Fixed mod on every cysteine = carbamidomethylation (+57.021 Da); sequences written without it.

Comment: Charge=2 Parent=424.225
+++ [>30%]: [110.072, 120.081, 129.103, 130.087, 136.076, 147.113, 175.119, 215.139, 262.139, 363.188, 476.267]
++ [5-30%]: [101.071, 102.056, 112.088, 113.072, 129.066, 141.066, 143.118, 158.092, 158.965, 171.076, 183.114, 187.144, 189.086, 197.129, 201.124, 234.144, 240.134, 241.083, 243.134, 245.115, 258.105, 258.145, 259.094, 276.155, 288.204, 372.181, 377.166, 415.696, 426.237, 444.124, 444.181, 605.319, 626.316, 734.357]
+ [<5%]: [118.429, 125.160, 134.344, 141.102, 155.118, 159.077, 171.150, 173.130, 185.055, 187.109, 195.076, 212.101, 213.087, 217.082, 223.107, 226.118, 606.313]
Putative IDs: {"LEEISEK": "favoured", "IEELSEK": "outside chance", "LEELSEK": "outside chance"}
Leucine and isoleucine cannot be told apart here.
Neutral mass: 846.435 Da
Matched peaks (first sequence): immonium E = 102.056; y1-H2O = 129.103; y1-NH3 = 130.087; y1 = 147.113; a2 = 215.139; b2 = 243.134; y2-H2O = 258.145; y2 = 276.155; y3 = 363.188; b3 = 372.181; y4 = 476.267; y5 = 605.319; y6 = 734.357

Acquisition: Sample conditions: material: cell pellet. The peptides come from proteins digested with trypsin. Spectrometer: Q Exactive.